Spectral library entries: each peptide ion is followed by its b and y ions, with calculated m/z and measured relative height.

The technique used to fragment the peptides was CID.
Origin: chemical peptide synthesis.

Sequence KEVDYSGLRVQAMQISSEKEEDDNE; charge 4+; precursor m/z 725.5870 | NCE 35
(258.145 1) <b(2)>
(262.103 1) <y(2)>
(318.155 1) <b(5)++>
(350.186 1) <b(9)+++>
(357.213 1) <b(3)>
(377.130 1) <y(3)>
(383.208 1) <b(10)+++>
(390.182 1) <b(7)++>
(425.895 1) <b(11)+++>
(449.574 1) <b(12)+++>
(472.240 2) <b(4)>
(492.157 5) <y(4)>
(493.254 5) <b(13)+++>
(504.194 1) <y(8)++>
(524.775 2) <b(9)++>
(535.940 13) <b(14)+++>
(573.635 21) <b(15)+++>
(574.309 21) <b(10)++>
(591.226 4) <y(10)++>
(602.645 17) <b(16)+++>
(621.200 3) <y(5)>
(631.656 3) <b(17)+++>
(635.304 1) <b(5)>
(638.338 10) <b(11)++>
(669.969 3) <y(17)+++>
(673.857 20) <b(12)++>
(674.670 10) <b(18)+++>
(707.664 4) <y(18)+++>
(711.797 7) <y(12)++>
(717.369 18) <b(19)+++>
(739.377 13) <b(13)++>
(750.242 3) <y(6)>
(755.682 1) <y(20)+++>
(777.317 1) <y(13)++>
(779.357 1) <b(7)>
(803.397 100) <b(21)+++>
(803.406 100) <b(14)++>
(810.036 2) <y(21)+++>
(841.739 30) <b(22)+++>
(848.378 2) <y(22)+++>
(859.948 29) <b(15)++>
(876.865 2) <y(15)++>
(878.337 3) <y(7)>
(880.082 42) <b(23)+++>
(892.441 1) <b(8)>
(903.464 10) <b(16)++>
(926.399 3) <y(16)++>
(1004.450 1) <y(17)++>
(1007.380 3) <y(8)>
(1011.502 10) <b(18)++>
(1048.542 1) <b(9)>
(1075.549 1) <b(19)++>
(1089.503 1) <y(19)++>
(1094.412 3) <y(9)>
(1147.611 2) <b(10)>
(1181.444 3) <y(10)>
(1204.592 1) <b(21)++>
(1294.528 1) <y(11)>
(1319.619 1) <b(23)++>
(1321.598 1) <y(23)++>
(1376.640 1) <b(24)++>
(1422.587 1) <y(12)>
(1477.747 1) <b(13)>

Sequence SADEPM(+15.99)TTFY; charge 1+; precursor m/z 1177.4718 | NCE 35
(329.150 1) <y(2)>
(403.146 1) <b(4)>
(430.197 1) <y(3)>
(500.199 1) <b(5)>
(531.245 2) <y(4)>
(647.234 7) <b(6)>
(678.280 1) <y(5)>
(748.282 9) <b(7)>
(775.333 100) <y(6)>
(849.329 43) <b(8)>
(904.376 6) <y(7)>
(996.398 70) <b(9)>
(1019.403 3) <y(8)>
(1090.440 1) <y(9)>

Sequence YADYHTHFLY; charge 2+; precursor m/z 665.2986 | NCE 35
(235.108 2) <b(2)>
(295.165 5) <y(2)>
(325.632 1) <b(5)++>
(350.135 4) <b(3)>
(376.156 1) <b(6)++>
(409.203 1) <y(6)++>
(442.234 2) <y(3)>
(444.685 2) <b(7)++>
(490.735 1) <y(7)++>
(513.198 1) <b(4)>
(518.220 35) <b(8)++>
(548.248 5) <y(8)++>
(574.762 100) <b(9)++>
(579.293 2) <y(4)>
(583.767 6) <y(9)++>
(650.257 6) <b(5)>
(680.340 3) <y(5)>
(751.305 2) <b(6)>
(817.399 5) <y(6)>
(888.363 9) <b(7)>
(980.462 4) <y(7)>
(1035.432 13) <b(8)>
(1095.489 4) <y(8)>
(1148.516 4) <b(9)>
(1166.526 1) <y(9)>

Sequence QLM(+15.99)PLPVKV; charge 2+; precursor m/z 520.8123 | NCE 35
(242.150 11) <b(2)>
(246.181 28) <y(2)>
(345.250 2) <y(3)>
(389.185 12) <b(3)>
(400.241 9) <y(7)++>
(442.302 100) <y(4)>
(456.783 2) <y(8)++>
(462.273 6) <b(8)++>
(486.238 1) <b(4)>
(555.386 7) <y(5)>
(599.322 17) <b(5)>
(652.439 76) <y(6)>
(696.375 1) <b(6)>
(795.443 24) <b(7)>
(799.475 18) <y(7)>
(912.559 1) <y(8)>
(923.538 1) <b(8)>

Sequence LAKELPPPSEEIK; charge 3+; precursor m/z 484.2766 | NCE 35
(147.113 1) <y(1)>
(157.115 1) <b(3)++>
(185.128 2) <b(2)>
(195.123 1) <y(3)++>
(260.197 4) <y(2)>
(278.179 4) <b(5)++>
(326.705 41) <b(6)++>
(375.231 100) <b(7)++>
(389.239 1) <y(3)>
(400.213 19) <y(7)++>
(423.758 5) <b(8)++>
(442.266 1) <b(4)>
(448.740 44) <y(8)++>
(467.274 3) <b(9)++>
(505.282 1) <y(9)++>
(518.282 1) <y(4)>
(531.795 1) <b(10)++>
(555.350 21) <b(5)>
(596.316 7) <b(11)++>
(605.314 6) <y(5)>
(633.851 13) <y(11)++>
(652.403 19) <b(6)>
(669.369 6) <y(12)++>
(702.367 79) <y(6)>
(749.456 1) <b(7)>
(799.420 28) <y(7)>
(896.472 1) <y(8)>
(1009.556 1) <y(9)>
(1138.599 1) <y(10)>

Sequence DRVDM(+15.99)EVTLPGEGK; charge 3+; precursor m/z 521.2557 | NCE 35
(147.113 1) <y(1)>
(167.092 1) <y(3)++>
(186.106 1) <b(3)++>
(204.134 4) <y(2)>
(244.129 26) <y(5)++>
(272.135 1) <b(2)>
(300.671 5) <y(6)++>
(317.137 3) <b(5)++>
(333.177 4) <y(3)>
(351.195 10) <y(7)++>
(371.204 3) <b(3)>
(381.658 12) <b(6)++>
(390.198 7) <y(4)>
(400.729 4) <y(8)++>
(431.192 100) <b(7)++>
(465.251 5) <y(9)++>
(481.716 40) <b(8)++>
(486.231 11) <b(4)>
(487.251 99) <y(5)>
(538.258 43) <b(9)++>
(538.768 43) <y(10)++>
(586.784 8) <b(10)++>
(596.282 4) <y(11)++>
(600.335 22) <y(6)>
(615.295 7) <b(11)++>
(633.266 7) <b(5)>
(645.816 6) <y(12)++>
(679.816 10) <b(12)++>
(701.383 96) <y(7)>
(708.327 13) <b(13)++>
(762.309 24) <b(6)>
(800.451 4) <y(8)>
(861.377 9) <b(7)>
(929.494 1) <y(9)>
(962.425 7) <b(8)>
(1075.509 3) <b(9)>
(1076.529 1) <y(10)>

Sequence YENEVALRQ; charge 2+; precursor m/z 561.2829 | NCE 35
(244.153 6) <y(4)++>
(293.113 35) <b(2)>
(293.687 4) <y(5)++>
(303.178 53) <y(2)>
(358.208 1) <y(6)++>
(407.156 10) <b(3)>
(415.230 4) <y(7)++>
(416.262 44) <y(3)>
(479.751 11) <y(8)++>
(487.299 100) <y(4)>
(488.248 43) <b(8)++>
(536.199 31) <b(4)>
(586.367 50) <y(5)>
(635.267 39) <b(5)>
(706.304 16) <b(6)>
(715.410 14) <y(6)>
(819.388 16) <b(7)>
(829.453 74) <y(7)>
(958.495 4) <y(8)>
(975.489 58) <b(8)>

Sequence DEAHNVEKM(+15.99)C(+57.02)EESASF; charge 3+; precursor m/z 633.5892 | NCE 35
(227.090 1) <b(4)++>
(245.077 1) <b(2)>
(253.118 11) <y(2)>
(284.112 1) <b(5)++>
(316.114 2) <b(3)>
(324.155 1) <y(3)>
(398.167 1) <b(7)++>
(411.187 2) <y(4)>
(453.173 1) <b(4)>
(462.215 1) <b(8)++>
(535.732 2) <b(9)++>
(540.230 3) <y(5)>
(552.720 1) <y(9)++>
(567.216 2) <b(5)>
(615.748 9) <b(10)++>
(617.242 5) <y(10)++>
(666.284 3) <b(6)>
(669.273 1) <y(6)>
(680.269 5) <b(11)++>
(723.797 1) <y(12)++>
(744.790 16) <b(12)++>
(788.306 15) <b(13)++>
(792.327 1) <y(13)++>
(795.327 5) <b(7)>
(823.825 66) <b(14)++>
(827.845 1) <y(14)++>
(829.303 1) <y(7)>
(867.341 100) <b(15)++>
(892.367 1) <y(15)++>
(923.422 1) <b(8)>
(976.339 1) <y(8)>
(1070.457 1) <b(9)>
(1104.434 1) <y(9)>
(1230.488 1) <b(10)>
(1332.545 1) <y(11)>
(1446.588 1) <y(12)>